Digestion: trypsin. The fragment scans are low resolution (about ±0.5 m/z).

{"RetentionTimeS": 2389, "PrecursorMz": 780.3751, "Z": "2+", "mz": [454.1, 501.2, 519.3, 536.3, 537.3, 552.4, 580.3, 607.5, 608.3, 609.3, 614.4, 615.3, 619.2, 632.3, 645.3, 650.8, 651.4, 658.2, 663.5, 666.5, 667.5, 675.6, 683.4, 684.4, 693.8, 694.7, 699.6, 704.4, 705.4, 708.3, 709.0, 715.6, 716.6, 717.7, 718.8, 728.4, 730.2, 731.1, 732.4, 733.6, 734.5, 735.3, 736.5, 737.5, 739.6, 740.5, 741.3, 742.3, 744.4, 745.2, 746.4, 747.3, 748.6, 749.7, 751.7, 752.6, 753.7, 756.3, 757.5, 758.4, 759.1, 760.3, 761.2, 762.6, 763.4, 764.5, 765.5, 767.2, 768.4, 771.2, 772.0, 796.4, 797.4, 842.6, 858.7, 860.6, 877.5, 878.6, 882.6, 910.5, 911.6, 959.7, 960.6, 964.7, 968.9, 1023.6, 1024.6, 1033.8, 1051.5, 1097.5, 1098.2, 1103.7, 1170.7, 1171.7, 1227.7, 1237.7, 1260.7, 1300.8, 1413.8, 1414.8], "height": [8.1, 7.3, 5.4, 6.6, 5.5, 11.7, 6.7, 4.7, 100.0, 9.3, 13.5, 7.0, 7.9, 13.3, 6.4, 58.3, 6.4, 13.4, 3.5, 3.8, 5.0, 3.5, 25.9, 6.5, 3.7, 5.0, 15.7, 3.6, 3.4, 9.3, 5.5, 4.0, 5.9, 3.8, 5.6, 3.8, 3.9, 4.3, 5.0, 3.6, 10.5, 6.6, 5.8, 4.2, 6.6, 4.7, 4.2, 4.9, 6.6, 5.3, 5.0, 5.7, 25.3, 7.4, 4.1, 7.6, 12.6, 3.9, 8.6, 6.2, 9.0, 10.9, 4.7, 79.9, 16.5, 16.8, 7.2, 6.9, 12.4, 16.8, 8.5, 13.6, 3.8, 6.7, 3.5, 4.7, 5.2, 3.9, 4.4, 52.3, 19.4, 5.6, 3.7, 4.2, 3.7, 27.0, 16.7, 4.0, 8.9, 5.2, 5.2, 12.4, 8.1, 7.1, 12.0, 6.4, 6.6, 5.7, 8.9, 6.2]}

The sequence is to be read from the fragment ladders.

Since the precursor at m/z 780.3751 has charge 2+, its neutral mass is 1558.736 Da.

We read the y series from the C-terminus, starting from water plus a proton (19.018):
y ion 536.3: +517.3 = a gap that this step does not resolve
y ion 683.4: +147.1 = maybe F, or M(+15.99)
y ion 796.4: +113.0 = L/I
y ion 910.5: +114.1 = N
y ion 1023.6: +113.1 = L/I
y ion 1170.7: +147.1 = F
y ion 1227.7: +57.0 = G
Remaining mass between the last y ion and MH+: 332.0 = a gap that this step does not resolve

b ions: N-terminus first, starting mass one proton (1.007):
b ion 764.5: +763.5 = a gap that this step does not resolve
b ion 877.5: +113.0 = L/I
b ion 1024.6: +147.1 = maybe F, or M(+15.99)
b ion 1171.7: +147.1 = maybe F, or M(+15.99)
b ion 1300.8: +129.1 = E
b ion 1413.8: +113.0 = L/I
Last b ion to whole peptide (MH+, less water): 127.9 = K/Q

What the steps support is {332.0}GFLNL{147.1}{147.1}EL(K/Q); they leave the rest open. L = Leu or Ile.

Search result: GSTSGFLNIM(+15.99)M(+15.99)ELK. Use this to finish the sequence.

332.0 Da is GSTS, whose residues add up to 332.133.
147.1 Da is M(+15.99), whose residues add up to 147.035.
147.1 Da is M(+15.99), whose residues add up to 147.035.
Total: 1558.737 Da calculated, 1558.736 Da from the precursor.

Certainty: high
Fragment matches: y4 (536.3); y5 +M(+15.99) (683.4); y6 +I (796.4); y7 +N (910.5); y8 +L (1023.6); y9 +F (1170.7); y10 +G (1227.7); y10²⁺ (614.4); y11²⁺ +S (658.2); b8 (764.5); b9 +I (877.5); b10 +M(+15.99) (1024.6); b11 +M(+15.99) (1171.7); b12 +E (1300.8); b13 +L (1413.8); y12-H2O²⁺ (699.6); b9-NH3 (860.6); y5 M+1 (684.4); b8 M+1 (765.5); y6 M+1 (797.4); y7 M+1 (911.6); b13 M+1 (1414.8)